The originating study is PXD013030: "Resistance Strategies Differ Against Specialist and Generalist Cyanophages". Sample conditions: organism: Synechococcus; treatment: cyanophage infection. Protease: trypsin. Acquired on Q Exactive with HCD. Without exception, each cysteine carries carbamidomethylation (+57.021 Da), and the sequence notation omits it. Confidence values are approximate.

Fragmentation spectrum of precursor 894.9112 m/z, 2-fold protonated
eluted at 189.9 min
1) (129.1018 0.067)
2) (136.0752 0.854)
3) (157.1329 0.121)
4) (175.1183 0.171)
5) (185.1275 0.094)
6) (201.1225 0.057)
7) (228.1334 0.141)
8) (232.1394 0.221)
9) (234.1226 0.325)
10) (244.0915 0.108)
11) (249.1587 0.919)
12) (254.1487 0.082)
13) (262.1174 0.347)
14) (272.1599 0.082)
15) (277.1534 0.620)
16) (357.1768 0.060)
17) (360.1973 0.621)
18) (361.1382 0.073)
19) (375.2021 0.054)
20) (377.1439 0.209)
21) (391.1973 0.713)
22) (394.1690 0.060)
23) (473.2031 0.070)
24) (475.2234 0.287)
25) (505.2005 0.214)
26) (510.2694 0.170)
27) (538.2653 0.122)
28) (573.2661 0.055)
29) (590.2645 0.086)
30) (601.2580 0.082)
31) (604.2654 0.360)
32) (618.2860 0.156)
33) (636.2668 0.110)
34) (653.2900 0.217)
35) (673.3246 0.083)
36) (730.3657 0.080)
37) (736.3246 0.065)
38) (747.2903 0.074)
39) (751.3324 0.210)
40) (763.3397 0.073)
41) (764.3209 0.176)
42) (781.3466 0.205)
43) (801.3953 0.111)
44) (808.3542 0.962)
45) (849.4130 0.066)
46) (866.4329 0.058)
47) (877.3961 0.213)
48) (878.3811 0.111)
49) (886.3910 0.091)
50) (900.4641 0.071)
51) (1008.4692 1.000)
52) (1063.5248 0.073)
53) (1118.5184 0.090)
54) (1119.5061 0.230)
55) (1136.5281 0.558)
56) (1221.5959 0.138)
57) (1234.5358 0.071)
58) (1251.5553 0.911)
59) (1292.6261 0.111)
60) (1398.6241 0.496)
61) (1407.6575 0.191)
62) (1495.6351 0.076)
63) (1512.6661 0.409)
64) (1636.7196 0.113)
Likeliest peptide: YLNFDQISGFEDQGR
Match confidence: very strong
Modified residues: none; Matched intensity: 83%; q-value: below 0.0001
Peaks accounted for: immonium Y 136.0752; y1 175.1183; internal IS 201.1225; internal LN 228.1334; y2 232.1394; internal NF-CO 234.1226; internal DQ 244.0915; a2 249.1587; internal NF 262.1174; b2 277.1534; internal DQI 357.1768; y3 360.1973; internal LNF 375.2021; internal NFD 377.1439; b3 391.1973; y4 475.2234; internal NFDQ 505.2005; a4 510.2694; b4 538.2653; y5 604.2654; b5-NH3 636.2668; b5 653.2900; y6 751.3324; b6-H2O 763.3397; b6-NH3 764.3209; b6 781.3466; y7 808.3542; prec-NH3++ 886.3910; y9 1008.4692; y10-H2O 1118.5184; y10-NH3 1119.5061; y10 1136.5281; y11-NH3 1234.5358; y11 1251.5553; y12 1398.6241; y13-NH3 1495.6351; y13 1512.6661